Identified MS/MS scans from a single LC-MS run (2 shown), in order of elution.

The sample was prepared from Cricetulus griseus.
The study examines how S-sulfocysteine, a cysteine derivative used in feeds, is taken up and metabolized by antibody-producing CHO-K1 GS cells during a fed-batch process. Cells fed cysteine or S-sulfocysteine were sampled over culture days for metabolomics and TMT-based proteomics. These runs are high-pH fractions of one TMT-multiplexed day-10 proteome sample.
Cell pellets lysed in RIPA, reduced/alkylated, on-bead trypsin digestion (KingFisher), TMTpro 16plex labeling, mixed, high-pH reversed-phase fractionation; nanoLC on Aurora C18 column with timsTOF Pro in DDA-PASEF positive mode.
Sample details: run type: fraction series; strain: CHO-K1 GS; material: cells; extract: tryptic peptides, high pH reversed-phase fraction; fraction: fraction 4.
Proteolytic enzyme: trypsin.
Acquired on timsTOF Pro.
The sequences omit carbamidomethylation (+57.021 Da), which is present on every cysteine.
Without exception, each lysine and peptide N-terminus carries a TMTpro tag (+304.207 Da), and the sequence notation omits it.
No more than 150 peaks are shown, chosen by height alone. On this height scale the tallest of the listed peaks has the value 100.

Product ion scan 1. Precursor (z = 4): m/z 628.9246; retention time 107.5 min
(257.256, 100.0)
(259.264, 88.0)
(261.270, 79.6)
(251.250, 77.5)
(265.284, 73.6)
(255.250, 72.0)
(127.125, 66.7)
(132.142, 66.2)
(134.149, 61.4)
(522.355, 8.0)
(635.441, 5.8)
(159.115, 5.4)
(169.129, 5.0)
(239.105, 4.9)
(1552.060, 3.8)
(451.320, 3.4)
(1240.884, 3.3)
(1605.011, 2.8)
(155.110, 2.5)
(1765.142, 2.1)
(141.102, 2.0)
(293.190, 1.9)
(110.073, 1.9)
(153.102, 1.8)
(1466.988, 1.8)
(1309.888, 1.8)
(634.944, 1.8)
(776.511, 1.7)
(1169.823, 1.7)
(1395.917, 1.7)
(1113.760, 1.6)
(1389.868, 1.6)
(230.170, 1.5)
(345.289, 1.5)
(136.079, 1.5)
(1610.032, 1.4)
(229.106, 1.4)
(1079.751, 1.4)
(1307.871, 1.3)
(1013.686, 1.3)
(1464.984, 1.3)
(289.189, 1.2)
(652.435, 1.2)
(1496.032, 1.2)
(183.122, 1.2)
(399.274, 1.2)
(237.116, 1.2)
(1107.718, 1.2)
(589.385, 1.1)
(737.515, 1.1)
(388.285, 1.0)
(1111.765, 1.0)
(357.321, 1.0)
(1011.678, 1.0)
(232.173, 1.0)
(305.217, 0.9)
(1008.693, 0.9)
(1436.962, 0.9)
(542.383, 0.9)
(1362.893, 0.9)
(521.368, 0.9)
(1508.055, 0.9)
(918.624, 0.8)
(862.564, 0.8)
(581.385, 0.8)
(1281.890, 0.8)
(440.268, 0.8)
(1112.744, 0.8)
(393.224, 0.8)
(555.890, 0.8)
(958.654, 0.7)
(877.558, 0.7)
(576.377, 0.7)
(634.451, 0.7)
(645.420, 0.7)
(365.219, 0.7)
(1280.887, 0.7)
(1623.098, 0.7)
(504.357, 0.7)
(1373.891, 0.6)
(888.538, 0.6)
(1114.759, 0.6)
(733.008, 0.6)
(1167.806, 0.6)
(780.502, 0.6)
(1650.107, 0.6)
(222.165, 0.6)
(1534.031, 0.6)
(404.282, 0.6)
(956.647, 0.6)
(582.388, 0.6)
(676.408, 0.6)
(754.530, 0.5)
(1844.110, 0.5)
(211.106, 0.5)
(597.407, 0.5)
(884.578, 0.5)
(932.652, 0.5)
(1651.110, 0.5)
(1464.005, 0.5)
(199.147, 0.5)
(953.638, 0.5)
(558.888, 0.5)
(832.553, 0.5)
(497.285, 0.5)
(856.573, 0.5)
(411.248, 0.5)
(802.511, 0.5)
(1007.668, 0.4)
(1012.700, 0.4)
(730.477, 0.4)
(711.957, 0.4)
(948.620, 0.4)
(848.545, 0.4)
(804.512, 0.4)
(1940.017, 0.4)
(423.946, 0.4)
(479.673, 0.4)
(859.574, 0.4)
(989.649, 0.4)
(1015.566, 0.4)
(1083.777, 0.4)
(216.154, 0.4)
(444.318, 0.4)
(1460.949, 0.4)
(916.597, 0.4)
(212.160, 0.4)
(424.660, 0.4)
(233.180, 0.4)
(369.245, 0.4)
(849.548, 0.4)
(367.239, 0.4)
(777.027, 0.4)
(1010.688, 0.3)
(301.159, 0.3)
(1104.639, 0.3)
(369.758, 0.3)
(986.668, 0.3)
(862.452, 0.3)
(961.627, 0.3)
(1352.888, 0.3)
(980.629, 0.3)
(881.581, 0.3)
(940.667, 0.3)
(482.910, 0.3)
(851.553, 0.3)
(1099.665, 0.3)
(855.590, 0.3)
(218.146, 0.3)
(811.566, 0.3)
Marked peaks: reporter ion (127.125), reporter ion (132.142), reporter ion (134.149), y1 (451.320), y2 (522.355), b3²⁺ (634.944), y3 (635.441), b5²⁺ (733.008), b1 (737.515), b6²⁺ (776.511), y5 (862.564), y6 (961.627), b2 (1169.823), a3 (1240.884), b5 (1464.984), b6-H2O (1534.031), b6 (1552.060), b8 (1765.142)
Ranking:
1. KKVPVSVNLLAK (0.90)
Modifications: only the fixed ones | Monoisotopic mass: 2511.6622 Da | Explained intensity: 28% | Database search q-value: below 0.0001 | Stretches of unproven order: P4-V5

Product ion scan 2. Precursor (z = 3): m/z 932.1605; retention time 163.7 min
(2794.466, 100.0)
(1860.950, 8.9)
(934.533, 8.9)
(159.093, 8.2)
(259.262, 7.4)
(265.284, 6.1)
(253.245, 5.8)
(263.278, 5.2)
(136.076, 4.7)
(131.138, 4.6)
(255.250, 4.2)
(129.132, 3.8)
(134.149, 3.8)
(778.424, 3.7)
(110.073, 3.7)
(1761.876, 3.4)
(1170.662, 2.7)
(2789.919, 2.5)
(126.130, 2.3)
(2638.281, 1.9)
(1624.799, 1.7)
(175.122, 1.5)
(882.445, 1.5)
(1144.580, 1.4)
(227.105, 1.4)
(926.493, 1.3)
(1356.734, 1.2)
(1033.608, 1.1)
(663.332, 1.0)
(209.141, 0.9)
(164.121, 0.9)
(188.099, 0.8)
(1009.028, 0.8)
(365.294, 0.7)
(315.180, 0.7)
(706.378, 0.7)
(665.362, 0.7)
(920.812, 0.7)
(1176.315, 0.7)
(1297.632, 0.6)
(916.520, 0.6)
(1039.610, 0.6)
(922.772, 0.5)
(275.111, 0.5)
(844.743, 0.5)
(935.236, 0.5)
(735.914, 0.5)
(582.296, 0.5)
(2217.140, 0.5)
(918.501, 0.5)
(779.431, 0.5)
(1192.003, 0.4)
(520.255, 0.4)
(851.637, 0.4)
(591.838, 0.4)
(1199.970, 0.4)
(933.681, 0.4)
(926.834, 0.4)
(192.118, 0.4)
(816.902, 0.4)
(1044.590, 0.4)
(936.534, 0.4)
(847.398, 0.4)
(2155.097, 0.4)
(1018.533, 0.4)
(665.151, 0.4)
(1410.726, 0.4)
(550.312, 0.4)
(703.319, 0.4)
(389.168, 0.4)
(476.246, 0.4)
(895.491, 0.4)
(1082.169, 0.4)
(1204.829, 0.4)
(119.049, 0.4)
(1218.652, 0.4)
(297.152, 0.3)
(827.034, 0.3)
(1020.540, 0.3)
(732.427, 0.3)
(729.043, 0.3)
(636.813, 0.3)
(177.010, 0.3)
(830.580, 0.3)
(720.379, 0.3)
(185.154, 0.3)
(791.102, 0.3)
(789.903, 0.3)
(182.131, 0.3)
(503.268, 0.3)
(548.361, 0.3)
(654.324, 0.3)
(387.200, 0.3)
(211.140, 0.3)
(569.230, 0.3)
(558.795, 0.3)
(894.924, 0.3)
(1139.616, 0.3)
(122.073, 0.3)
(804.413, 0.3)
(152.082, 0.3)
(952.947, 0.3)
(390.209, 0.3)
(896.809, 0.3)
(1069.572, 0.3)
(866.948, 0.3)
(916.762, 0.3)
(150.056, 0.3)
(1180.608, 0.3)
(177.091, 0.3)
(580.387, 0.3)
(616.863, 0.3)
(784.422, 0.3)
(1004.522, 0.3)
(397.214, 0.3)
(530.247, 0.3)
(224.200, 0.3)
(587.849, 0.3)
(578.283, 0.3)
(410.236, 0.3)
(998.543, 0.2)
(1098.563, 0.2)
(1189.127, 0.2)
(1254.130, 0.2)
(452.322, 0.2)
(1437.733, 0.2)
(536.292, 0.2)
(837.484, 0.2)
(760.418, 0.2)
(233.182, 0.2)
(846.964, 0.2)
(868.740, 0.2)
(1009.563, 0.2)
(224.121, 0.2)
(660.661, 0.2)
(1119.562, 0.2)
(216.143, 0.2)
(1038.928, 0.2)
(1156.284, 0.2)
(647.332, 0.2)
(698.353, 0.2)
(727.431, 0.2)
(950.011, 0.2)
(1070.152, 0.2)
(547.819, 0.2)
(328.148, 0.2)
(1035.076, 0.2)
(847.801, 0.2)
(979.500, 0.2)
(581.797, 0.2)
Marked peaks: immonium H (110.073), reporter ion (126.130), reporter ion (129.132), reporter ion (131.138), reporter ion (134.149), immonium Y (136.076), immonium W (159.093), y1 (175.122), internal PET (328.148), y7-H2O²⁺ (410.236), internal GYLW (520.255), a3 (550.312), b4-H2O (647.332), y6-H2O (706.378), b5-H2O (760.418), b5 (778.424), b5 iso1 (779.431), y7 (837.484), y8-H2O (916.520), prec-NH3³⁺ (926.493), prec-NH3³⁺ iso1 (926.834), y8 (934.533), b15²⁺ (979.500), b7 (1004.522), y17²⁺ (1009.028), y9 (1033.608), b9-H2O (1144.580), y10 (1170.662), y11 (1356.734), b12 (1624.799), b13 (1761.876), b14 (1860.950), y19 (2217.140), prec (2794.466)
Ranking:
1. GSESLPETGYLWHVPLTFITSR (0.90)
Modifications: only the fixed ones | Monoisotopic mass: 2793.4662 Da | Explained intensity: 70% | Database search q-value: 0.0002 | Protein's organism: Cricetulus griseus | Stretches of unproven order: G1-E3, S4-L5, P6-E7, T8-L11, L16-S21